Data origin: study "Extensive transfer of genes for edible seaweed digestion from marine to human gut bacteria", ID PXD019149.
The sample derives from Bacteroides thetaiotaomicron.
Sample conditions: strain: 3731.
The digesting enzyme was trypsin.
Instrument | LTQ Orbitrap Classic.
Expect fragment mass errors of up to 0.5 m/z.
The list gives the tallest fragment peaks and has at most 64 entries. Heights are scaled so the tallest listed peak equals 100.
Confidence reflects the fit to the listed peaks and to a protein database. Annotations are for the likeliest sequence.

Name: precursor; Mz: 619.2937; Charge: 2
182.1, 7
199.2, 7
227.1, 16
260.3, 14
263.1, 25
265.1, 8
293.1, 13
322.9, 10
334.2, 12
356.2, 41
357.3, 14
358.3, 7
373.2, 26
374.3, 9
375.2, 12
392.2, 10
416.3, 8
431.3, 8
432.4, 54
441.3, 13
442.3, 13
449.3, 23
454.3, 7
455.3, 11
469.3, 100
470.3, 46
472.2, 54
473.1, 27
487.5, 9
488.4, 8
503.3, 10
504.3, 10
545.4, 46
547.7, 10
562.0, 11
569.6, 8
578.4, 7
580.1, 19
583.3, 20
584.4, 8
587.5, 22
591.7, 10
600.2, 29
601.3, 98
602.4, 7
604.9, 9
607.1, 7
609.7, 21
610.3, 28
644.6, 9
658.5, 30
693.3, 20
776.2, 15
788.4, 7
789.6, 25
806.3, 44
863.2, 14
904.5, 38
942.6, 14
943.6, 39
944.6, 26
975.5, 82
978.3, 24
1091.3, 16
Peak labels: 260.3 y2 +IK, 375.2 y3 +D, 432.4 y4 +G, 545.4 y5 +L, 658.5 y6 +L, 789.6 y7 +M, 904.5 y8 +D, 975.5 y9 +A, 263.1 b2 +DM(ox), 334.2 b3 +A, 449.3 b4 +D, 580.1 b5 +M, 693.3 b6 +L, 806.3 b7 +L, 863.2 b8 +G, 978.3 b9 +D, 431.3 b4-H2O, 788.4 b7-H2O, 562.0 y10²⁺ or b5-H2O, 610.3 precursor-H2O²⁺
First choice: DM(ox)ADMLLGDIK (99%)
PTMs: oxidation on M2
Chemical formula: C51H88N12O19S2
Monoisotopic mass: 1236.5730 Da
Share of listed intensity explained: 38%
Bond coverage: 8 of 10
Order not fixed by the main ion series: D1-M2, I10-K11